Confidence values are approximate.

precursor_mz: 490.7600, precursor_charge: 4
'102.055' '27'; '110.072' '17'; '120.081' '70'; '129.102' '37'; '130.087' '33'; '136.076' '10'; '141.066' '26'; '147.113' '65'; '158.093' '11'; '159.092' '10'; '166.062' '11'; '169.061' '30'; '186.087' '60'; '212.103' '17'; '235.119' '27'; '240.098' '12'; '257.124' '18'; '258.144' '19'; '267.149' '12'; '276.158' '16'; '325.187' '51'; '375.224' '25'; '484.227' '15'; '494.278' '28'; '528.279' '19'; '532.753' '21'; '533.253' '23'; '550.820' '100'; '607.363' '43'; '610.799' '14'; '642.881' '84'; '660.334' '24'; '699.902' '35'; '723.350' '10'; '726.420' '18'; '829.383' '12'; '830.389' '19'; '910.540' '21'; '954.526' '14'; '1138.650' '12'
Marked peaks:
y1	147.113
y10^2	610.799
y11^2	660.334
b4	528.279
y1-18	129.102
y1-17	130.087
a1	102.055
imm. W	159.092
Candidates, best first: {"ERELIVLRSEN[Deamidated]GETWK": 0.80}
Observed mass: 1959.011 Da

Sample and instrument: Source organism: Mus musculus. Sample conditions: strain: C57BL/10J; extract: SDS lysate, MED FASP LysC and trypsin digest. enzyme=trypsin. Measured on Q Exactive HF (HCD).